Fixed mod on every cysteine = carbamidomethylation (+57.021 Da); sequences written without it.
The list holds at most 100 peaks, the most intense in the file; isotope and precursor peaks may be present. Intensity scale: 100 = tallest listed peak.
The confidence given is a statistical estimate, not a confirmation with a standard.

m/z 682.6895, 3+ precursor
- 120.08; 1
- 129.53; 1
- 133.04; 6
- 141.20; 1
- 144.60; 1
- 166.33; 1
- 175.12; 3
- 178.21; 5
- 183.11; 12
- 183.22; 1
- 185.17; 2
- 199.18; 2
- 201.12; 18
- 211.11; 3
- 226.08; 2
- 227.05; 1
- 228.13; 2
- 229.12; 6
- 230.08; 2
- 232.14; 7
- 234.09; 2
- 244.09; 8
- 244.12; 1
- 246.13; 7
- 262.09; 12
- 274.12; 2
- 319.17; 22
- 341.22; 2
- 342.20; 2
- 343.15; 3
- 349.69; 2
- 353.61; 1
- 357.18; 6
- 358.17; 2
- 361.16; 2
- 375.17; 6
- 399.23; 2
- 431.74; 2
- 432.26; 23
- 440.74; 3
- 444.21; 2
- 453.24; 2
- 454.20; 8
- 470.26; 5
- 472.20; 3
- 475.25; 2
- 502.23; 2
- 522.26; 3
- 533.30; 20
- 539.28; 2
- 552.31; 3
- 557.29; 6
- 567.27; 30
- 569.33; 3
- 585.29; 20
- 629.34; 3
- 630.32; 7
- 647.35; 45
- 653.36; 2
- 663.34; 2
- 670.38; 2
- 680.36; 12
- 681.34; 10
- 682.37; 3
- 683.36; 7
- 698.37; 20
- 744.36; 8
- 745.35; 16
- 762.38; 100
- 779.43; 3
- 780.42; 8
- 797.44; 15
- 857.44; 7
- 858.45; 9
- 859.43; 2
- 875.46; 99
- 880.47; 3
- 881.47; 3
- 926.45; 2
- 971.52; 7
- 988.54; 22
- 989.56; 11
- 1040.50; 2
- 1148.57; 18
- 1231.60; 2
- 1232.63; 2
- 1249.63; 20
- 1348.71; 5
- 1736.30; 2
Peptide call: EVENLLVTCILDNTISGR - 99%
PTMs: only the fixed ones; Elemental formula: C86H148N24O31S; Monoisotopic mass: 2045.0463 Da; Precursor error: +0.2 ppm; Share of listed intensity explained: 86%; Cleavages seen: 16 of 17; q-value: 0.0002; Order taken from the database: E1-V2
Assignments:
* 175.12 = y1 +R
* 232.14 = y2 +G
* 319.17 = y3 +S
* 432.26 = y4 +I
* 533.30 = y5 +T
* 647.35 = y6 +N
* 762.38 = y7 +D
* 875.46 = y8 +L
* 988.54 = y9 +I
* 1148.57 = y10 +C
* 1249.63 = y11 +T
* 1348.71 = y12 +V
* 229.12 = b2 +EV
* 358.17 = b3 +E
* 472.20 = b4 +N
* 585.29 = b5 +L
* 698.37 = b6 +L
* 797.44 = b7 +V
* 629.34 = y6-H2O
* 630.32 = y6-NH3
* 744.36 = y7-H2O
* 745.35 = y7-NH3
* 857.44 = y8-H2O
* 971.52 = y9-NH3
* 1231.60 = y11-H2O
* 211.11 = b2-H2O
* 454.20 = b4-H2O
* 567.27 = b5-H2O
* 680.36 = b6-H2O
* 779.43 = b7-H2O
* 780.42 = b7-NH3
* 880.47 = b8-H2O
* 881.47 = b8-NH3
* 1040.50 = b9-H2O
* 201.12 = a2
* 444.21 = a4
* 557.29 = a5
* 226.08 = internal EN-H2O
* 228.13 = internal NL
* 230.08 = internal DN
* 234.09 = internal TC-CO
* 244.09 = internal EN
* 246.13 = internal CI-CO
* 262.09 = internal TC
* 274.12 = internal CI
* 341.22 = internal NLL
* 342.20 = internal ILD
* 357.18 = internal ENL
* 361.16 = internal VTC
* 375.17 = internal TCI
* 470.26 = internal ENLL
* 502.23 = internal CILD
* 133.04 = immonium C(cam)

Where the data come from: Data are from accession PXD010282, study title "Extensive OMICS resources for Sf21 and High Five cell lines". The study's record names Spodoptera frugiperda and Trichoplusia ni. Sample details: strain: High Five; material: cells; extract: tryptic peptides, high pH reversed-phase prefractionated; method: MaxQuant Andromeda peak list, HCD FTMS. The digest was prepared with trypsin. Fragments with a clear isotope pattern were recalculated as singly charged ions.